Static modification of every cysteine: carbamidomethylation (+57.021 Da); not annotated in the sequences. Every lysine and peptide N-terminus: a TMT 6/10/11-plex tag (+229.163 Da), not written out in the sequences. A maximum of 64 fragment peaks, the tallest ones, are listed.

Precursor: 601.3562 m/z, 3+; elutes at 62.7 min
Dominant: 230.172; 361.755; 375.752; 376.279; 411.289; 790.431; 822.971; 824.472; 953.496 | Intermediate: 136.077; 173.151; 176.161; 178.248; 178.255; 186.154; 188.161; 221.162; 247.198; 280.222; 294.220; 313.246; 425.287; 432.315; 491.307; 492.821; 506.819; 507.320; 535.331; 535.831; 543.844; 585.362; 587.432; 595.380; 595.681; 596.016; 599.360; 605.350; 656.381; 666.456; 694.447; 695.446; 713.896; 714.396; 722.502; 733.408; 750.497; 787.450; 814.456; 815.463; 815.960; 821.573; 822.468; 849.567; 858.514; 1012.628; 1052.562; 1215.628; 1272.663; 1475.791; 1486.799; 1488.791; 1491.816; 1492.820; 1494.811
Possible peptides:
- KYVYGQNDK (confidence 99%)
Chemical formula: C74[13C]12H135N16[15N]3O22; Calculated monoisotopic mass: 1801.0343 Da; Error: +6.9 ppm; Share of listed intensity explained: 48%; Bonds covered: 8 of 8; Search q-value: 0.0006; Observed mass: 1801.047 Da; Cleavage: one end was not made by the enzyme; Order not shown by the fragments: none
Peak annotations: y1 at 376.279, y2 at 491.307, y3 at 605.350, y4 at 733.408, y5 at 790.431, y6 at 953.496, y7 at 1052.562, y8 at 1215.628, b1 at 587.432, b1(2+) at 294.220, b2 at 750.497, b2(2+) at 375.752, b3 at 849.567, b3(2+) at 425.287, b4 at 1012.628, b4(2+) at 506.819, b5(2+) at 535.331, b6(2+) at 599.360, b7(2+) at 656.381, b8(2+) at 713.896, a2 at 722.502, a3 at 821.573, parent-NH3(3+) at 595.681, imm(Y) at 136.077, whole tag at 230.172, b4(2+) iso1 at 507.320

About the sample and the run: The sample analysed here came from Desulfitobacterium hafniense DCB-2. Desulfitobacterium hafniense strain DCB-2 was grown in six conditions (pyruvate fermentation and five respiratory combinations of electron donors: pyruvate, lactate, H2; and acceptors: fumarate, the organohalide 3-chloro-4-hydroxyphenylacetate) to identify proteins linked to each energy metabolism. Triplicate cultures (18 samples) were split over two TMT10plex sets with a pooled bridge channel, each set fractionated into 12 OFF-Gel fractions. Enzyme used for proteolysis: trypsin. MS instrument: Orbitrap Fusion Lumos | fragmentation: HCD.